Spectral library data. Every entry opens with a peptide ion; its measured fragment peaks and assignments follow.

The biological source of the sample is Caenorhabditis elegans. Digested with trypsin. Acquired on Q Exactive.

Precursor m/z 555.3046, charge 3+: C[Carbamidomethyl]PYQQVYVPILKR
120.081	27
129.103	24
136.076	78 imm(Y)
173.128	28
175.119	29 y1
178.053	18
201.123	25
207.113	20
210.025	70
235.107	15
270.982	33
275.207	6
276.018	18
313.720	36 y5(2+)
344.005	12
350.134	15
389.180	6 PYQ internal
401.213	14
416.298	7 y3
514.298	23
529.379	7 y4
537.276	12
604.999	16
613.365	15
624.849	24
626.435	100 y5
650.358	11
677.268	18 b5
712.428	6
725.499	13 y6
731.427	7
760.436	16
776.341	33 b6
813.428	15
859.468	6
875.461	20
882.454	16
888.567	6 y7
912.495	21
939.397	6 b7
Assignment confidence: near certain

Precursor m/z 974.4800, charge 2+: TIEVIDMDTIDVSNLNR
162.566	9
178.053	12
185.164	10
187.144	50 a2
210.026	39
215.139	51 b2
263.138	17
281.284	8
309.432	8
320.123	9
334.175	17
344.181	100 b3
387.988	9
415.255	12 a4
425.240	12 b4-H2O
443.249	54 b4
516.287	11 y4
603.318	57 y5
702.389	18 y6
817.419	41 y7
930.502	12 y8
969.785	14
1031.548	46 y9
1146.567	36 y10
1206.153	15
1277.591	18
1392.637	75 y12
1505.728	52 y13
Assignment confidence: very likely

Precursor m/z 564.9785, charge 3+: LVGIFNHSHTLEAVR
120.081	21 imm(F)
129.102	14
136.076	27
143.118	11
175.119	16 y1
185.165	88 a2
201.123	8
213.160	23 b2
215.139	23 TL internal
225.099	5 HS internal
243.134	4 LE internal
270.181	18 b3
299.138	5
312.155	9
315.204	4
345.225	10 y3
365.219	5
372.224	12
474.267	9 y4
475.261	14
501.267	12
525.278	17 y9(2+)
541.286	5
574.337	15
582.296	10 y10(2+)
647.320	16 y11-NH3(2+)
655.835	32 y11(2+)
701.382	43
732.374	38 y13-NH3(2+)
737.382	20
740.886	100 y13(2+)
790.417	14 y14(2+)
790.928	15
825.458	24 y7
887.486	27
900.457	10
912.494	32 y8
1015.486	9
1049.539	9 y9
1163.600	4 y10
Assignment confidence: near certain

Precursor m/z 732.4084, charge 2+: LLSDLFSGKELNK
104.053	24
129.102	44 y1-H2O
136.076	54
199.181	100 a2
210.025	35
213.160	44
227.175	58 b2
261.156	14 y2
284.197	8
300.190	9
314.205	11 b3
316.151	12 LSD internal
339.203	11
374.240	12 y3
429.233	27 b4
438.270	8
508.245	9
514.314	8
518.294	10 y9(2+)
576.302	8
585.801	26
619.323	38 y11(2+)
675.860	12 y12(2+)
688.394	26 y6
700.360	9
775.426	44 y7
798.856	24
805.418	12
828.901	10
829.908	10
857.919	9
879.428	10
905.456	8 y8-NH3
922.498	56 y8
968.002	7
989.458	11
1035.578	13 y9
1237.615	41
Assignment confidence: near certain